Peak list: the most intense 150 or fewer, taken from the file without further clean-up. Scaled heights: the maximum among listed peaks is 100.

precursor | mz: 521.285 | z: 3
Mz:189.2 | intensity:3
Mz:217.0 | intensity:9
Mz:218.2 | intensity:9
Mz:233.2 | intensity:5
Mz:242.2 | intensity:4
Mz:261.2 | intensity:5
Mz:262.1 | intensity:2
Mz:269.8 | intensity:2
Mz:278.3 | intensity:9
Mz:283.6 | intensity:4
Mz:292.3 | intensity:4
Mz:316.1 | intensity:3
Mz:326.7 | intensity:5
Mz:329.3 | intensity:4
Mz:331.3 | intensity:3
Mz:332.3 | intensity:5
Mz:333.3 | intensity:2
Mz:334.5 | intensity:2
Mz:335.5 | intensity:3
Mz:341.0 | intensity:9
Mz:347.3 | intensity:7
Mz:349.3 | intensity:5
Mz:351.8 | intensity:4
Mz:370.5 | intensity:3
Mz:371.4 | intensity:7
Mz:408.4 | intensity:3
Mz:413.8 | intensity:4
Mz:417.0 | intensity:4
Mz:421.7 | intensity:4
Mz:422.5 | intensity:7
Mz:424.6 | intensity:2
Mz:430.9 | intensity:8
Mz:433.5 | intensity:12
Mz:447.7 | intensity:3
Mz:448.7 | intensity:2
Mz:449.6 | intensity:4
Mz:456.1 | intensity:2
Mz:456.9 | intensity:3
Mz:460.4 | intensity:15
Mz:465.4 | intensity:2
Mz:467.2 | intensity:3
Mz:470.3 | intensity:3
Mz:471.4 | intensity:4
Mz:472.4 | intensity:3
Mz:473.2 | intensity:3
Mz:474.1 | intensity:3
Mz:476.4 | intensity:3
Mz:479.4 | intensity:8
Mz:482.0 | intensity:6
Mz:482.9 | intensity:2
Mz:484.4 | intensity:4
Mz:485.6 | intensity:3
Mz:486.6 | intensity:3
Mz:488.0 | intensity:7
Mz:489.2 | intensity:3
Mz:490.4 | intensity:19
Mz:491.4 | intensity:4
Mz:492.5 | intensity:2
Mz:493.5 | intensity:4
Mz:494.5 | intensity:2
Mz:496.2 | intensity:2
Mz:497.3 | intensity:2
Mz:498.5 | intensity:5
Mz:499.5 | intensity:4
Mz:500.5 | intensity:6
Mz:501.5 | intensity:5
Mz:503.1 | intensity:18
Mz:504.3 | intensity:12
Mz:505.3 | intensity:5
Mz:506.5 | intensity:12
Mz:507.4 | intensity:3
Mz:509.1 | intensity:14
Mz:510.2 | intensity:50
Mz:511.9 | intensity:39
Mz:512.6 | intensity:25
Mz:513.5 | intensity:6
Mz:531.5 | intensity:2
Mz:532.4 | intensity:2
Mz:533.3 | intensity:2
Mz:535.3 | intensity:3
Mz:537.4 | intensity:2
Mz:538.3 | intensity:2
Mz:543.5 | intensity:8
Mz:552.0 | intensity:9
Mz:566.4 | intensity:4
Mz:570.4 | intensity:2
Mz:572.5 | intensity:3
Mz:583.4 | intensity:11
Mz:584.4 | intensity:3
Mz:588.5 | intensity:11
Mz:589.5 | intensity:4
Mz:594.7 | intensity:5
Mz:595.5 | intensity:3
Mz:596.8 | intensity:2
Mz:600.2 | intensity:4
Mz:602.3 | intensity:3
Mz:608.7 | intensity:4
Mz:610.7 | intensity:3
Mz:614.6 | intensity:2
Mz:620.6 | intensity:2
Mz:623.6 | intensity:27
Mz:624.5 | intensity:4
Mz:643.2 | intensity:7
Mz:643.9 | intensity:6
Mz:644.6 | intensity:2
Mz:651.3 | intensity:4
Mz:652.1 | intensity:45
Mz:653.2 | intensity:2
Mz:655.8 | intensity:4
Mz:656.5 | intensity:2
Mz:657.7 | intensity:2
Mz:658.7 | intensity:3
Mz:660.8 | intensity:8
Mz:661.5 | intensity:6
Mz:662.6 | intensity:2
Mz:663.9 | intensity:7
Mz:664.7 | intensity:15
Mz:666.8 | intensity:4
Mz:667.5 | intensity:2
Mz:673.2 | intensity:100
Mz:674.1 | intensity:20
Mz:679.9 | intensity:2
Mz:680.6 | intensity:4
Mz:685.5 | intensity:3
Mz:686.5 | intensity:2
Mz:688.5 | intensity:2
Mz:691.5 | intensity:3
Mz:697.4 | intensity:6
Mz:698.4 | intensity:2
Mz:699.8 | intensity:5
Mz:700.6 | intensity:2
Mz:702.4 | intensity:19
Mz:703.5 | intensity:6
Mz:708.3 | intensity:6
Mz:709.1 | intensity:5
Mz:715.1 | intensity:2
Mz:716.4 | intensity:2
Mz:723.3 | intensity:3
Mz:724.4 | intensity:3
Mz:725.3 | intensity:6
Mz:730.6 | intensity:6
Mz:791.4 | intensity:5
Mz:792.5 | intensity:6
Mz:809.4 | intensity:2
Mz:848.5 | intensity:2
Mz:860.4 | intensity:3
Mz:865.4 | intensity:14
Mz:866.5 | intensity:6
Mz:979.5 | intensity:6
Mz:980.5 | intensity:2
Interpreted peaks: [(218.2, "y2"), (347.3, "y3"), (460.4, "y4"), (588.5, "y5"), (702.4, "y6"), (865.4, "y7"), (433.5, "y7(2+)"), (979.5, "y8"), (490.4, "y8(2+)"), (242.2, "b2"), (583.4, "b5"), (430.9, "b7(2+)"), (552.0, "b9(2+)"), (673.2, "b11(2+)"), (652.1, "y11-18(2+)"), (584.4, "b5+i"), (589.5, "y5+i"), (703.5, "y6+i"), (866.5, "y7+i"), (980.5, "y8+i")]
Peptide call: LKQNVNYNQLEAK
How sure: 99%
Modifications: none | Calculated monoisotopic mass: 1560.8260 Da | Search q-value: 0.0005 | Protein: DUF885 domain-containing protein (A0A8W8ITS4) | Position in protein: 81-93 | Organism: Magallana gigas | Precursor neutral mass: 1560.833 Da | Residues the ladder does not order: L1-K2, Q3-V5, A12-K13

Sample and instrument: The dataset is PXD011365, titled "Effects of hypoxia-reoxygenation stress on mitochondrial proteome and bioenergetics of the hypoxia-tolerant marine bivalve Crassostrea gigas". Material from Magallana gigas was analysed. Conditions of this sample: material: gill mitochondria. Enzyme used for proteolysis: trypsin. Precursor fragmentation: CID. Expect fragment mass errors of up to 0.5 m/z.